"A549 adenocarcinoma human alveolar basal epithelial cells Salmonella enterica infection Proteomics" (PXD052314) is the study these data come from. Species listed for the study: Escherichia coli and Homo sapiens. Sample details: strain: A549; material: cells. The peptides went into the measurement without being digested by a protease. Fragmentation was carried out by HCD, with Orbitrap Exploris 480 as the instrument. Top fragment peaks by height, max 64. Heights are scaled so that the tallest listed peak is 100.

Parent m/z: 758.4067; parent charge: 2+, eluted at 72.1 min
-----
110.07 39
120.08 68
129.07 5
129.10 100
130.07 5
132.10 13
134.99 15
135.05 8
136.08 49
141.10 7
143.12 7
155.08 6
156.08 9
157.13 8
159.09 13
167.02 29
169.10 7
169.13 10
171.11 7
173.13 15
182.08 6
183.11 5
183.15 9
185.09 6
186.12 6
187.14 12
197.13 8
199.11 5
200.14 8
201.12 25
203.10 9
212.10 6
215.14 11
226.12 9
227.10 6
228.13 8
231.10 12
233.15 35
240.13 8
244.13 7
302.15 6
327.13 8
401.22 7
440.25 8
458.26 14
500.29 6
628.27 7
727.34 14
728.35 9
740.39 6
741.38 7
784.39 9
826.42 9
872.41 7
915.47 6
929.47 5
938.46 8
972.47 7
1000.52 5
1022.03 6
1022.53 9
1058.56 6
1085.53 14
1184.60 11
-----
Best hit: DKTIPNDPGFVVTL (confidence 99%)
Formula: C69H110N16O22
Precursor error: +0.5 ppm
Bond coverage: 8 of 13
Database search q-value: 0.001
Protein: Ubiquitin carboxyl-terminal hydrolase 7 (USP7, Q93009)
Position in protein: 800-813
Taxon: Homo sapiens
Order taken from the database: D1-K2, T3-I4, P5-D7, P8-G9
Interpreted peaks:
| m/z | ion |
|---|---|
| 120.08 | F immonium |
| 233.15 | y2 |
| 458.26 | b4 |
| 1085.53 | b10 |
| 132.10 | y1 |
| 1184.60 | b11 |
| 215.14 | y2-H2O |
| 784.39 | b7 |
| 226.12 | b2-H2O |
| 938.46 | b9 |
| 440.25 | b4-H2O |
| 401.22 | PGFV internal |
| 244.13 | b2 |
| 302.15 | PGF internal |
| 1058.56 | y10 |
| 500.29 | PGFVV internal |
| 227.10 | b2-NH3 |